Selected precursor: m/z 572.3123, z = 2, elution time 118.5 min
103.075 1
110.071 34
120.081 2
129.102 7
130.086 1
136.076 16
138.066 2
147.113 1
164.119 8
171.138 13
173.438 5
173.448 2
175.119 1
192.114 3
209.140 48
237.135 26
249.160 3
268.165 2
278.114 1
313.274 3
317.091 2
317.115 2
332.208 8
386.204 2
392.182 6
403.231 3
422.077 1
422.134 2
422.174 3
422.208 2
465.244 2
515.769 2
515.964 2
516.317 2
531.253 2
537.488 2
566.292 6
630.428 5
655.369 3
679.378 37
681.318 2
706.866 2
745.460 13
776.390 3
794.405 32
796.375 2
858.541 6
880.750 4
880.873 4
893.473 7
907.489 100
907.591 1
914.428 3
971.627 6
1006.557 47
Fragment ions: 403.231 [y3] | 516.317 [y4] | 679.378 [y5] | 794.405 [y6] | 907.489 [y7] | 1006.557 [y8] | 237.135 [b2] | 465.244 [b4] | 386.204 [y3-NH3] | 776.390 [y6-H2O] | 332.208 [b3-H2O] | 209.140 [a2] | 392.182 [int. IDY] | 110.071 [imm. H] | 136.076 [imm. Y]
Top candidate: HVIDYIRDL (0.99)
Mods: none | Chemical formula: C52H82N14O15 | Monoisotopic mass: 1142.6084 Da | Explained intensity: 72% | Precursor neutral mass: 1142.610 Da

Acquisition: The sample comes from Homo sapiens. HLA class I immunopeptidome of a patient-derived epithelioid mesothelioma cell line, explored to find candidate tumor antigens (cancer testis antigens, endogenous retrovirus-derived and modified peptides) for vaccines. HLA-I peptides were immunoprecipitated from one cell line and fractionated into 10 pooled RP-HPLC fractions, each analysed by LC-MS/MS. Enzyme field: none; sample not digested. Mass spectrometer used: Orbitrap Fusion.